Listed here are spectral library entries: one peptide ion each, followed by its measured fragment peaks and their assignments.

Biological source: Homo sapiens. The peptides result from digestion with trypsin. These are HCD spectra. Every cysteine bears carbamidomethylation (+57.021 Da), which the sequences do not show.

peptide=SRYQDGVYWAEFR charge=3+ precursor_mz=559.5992
- 159.092 = 100 "immonium W"
- 522.267 = 96 "y4"
- 708.343 = 94 "y5"
- 136.076 = 74 "immonium Y"
- 806.378 = 69 "b7"
- 707.310 = 67 "b6"
- 871.408 = 56 "y6"
- 322.188 = 47 "y2"
- 778.383 = 46 "a7"
- 650.289 = 29 "b5"
- 969.441 = 29 "b8"
- 187.086 = 24
- 451.229 = 23 "y3"
- 930.495 = 21
- 129.102 = 17 "int(GV-CO)"
- 132.081 = 15
- 941.446 = 15 "a8"
- 191.081 = 14
- 454.338 = 14
- 175.119 = 12 "y1"
- 322.154 = 12 "int(YW-CO)"
- 346.164 = 12 "y5-NH3++"
- 130.065 = 12
- 350.150 = 11 "int(YW)"
- 170.060 = 10
- 233.095 = 9
- 205.100 = 9
- 742.372 = 8
- 305.160 = 8 "y2-NH3"
- 629.289 = 8
- 395.135 = 7
- 535.263 = 7 "b4"
- 284.104 = 7
- 302.113 = 7
- 227.114 = 7 "b2-NH3"
- 157.097 = 6 "int(GV)"
- 477.165 = 6
- 355.270 = 6
- 376.117 = 6
- 119.049 = 5
- 158.092 = 5 "y1-NH3"
- 169.076 = 5
- 120.081 = 4 "immonium F"
- 555.387 = 4
- 426.345 = 4
- 244.142 = 4 "b2"
- 690.283 = 4 "b6-NH3"
- 686.428 = 4
- 381.185 = 4
- 197.165 = 4
- 691.317 = 4 "y5-NH3"
- 389.696 = 4
- 492.615 = 4
- 337.259 = 4
- 815.472 = 4
- 380.690 = 4
- 522.629 = 4
- 413.143 = 4
- 227.175 = 4
- 362.138 = 4
- 407.204 = 4 "b3"
- 345.645 = 3 "b6-NH3++"
- 261.090 = 3
- 274.118 = 3
Confidence: almost certain, 99%